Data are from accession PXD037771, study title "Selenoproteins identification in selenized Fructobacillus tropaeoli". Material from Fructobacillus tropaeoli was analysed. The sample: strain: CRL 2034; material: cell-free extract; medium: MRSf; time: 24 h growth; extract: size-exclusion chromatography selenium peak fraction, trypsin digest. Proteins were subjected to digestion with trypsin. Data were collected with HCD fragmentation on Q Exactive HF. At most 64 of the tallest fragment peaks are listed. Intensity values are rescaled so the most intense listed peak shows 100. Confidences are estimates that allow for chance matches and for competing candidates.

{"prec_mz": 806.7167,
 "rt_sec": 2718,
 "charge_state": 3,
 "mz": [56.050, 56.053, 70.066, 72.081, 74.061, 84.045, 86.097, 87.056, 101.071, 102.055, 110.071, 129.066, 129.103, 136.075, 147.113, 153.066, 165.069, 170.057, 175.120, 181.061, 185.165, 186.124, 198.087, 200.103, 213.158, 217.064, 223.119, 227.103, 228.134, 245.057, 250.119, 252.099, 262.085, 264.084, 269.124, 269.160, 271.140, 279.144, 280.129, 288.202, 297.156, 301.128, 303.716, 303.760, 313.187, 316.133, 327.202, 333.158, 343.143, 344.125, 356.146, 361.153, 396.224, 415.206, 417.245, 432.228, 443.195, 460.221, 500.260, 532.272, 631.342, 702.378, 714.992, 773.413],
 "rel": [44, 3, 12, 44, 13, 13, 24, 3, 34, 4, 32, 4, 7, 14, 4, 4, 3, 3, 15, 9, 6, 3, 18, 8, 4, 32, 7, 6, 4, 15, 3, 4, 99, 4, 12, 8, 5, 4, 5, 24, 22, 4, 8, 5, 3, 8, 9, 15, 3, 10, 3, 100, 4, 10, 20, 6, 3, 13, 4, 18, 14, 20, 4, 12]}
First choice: M[Oxidation]NVVINYHSDEAGAQAAVDEIR
Conf.: 90%
Alternatives: none in contention
PTMs: oxidation on M1 | Molecular formula: C101H160N30O37S | Monoisotopic mass: 2417.1281 Da | Precursor error: +0.1 ppm | Cleavages seen: 10 of 21 | Protein: Short-chain alcohol dehydrogenase family (FabG) (R53137_KAKDMLNK_00647, A0ABN9YQ01) | Residues: 32-53 | Neutral mass: 2417.128 Da
Explained peaks: 72.081 -> immonium V | 84.045 -> immonium E-H2O | 86.097 -> immonium L/I | 87.056 -> immonium N | 101.071 -> immonium Q | 102.055 -> immonium E | 110.071 -> immonium H | 129.066 -> internal AG | 136.075 -> immonium Y | 175.120 -> y1 | 185.165 -> internal VI-CO | 198.087 -> b2-CH4SO | 200.103 -> internal AQ | 213.158 -> internal VI | 228.134 -> internal IN | 245.057 -> b2-NH3 | 262.085 -> b2 | 271.140 -> internal AQA | 288.202 -> y2 | 297.156 -> b3-CH4SO | 301.128 -> internal YH | 313.187 -> internal NVV | 327.202 -> internal VIN | 333.158 -> a3 | 343.143 -> b3-H2O | 344.125 -> b3-NH3 | 361.153 -> b3 | 396.224 -> b4-CH4SO | 417.245 -> y3 | 432.228 -> a4 | 443.195 -> b4-NH3 | 460.221 -> b4 | 532.272 -> y4 | 631.342 -> y5 | 702.378 -> y6 | 773.413 -> y7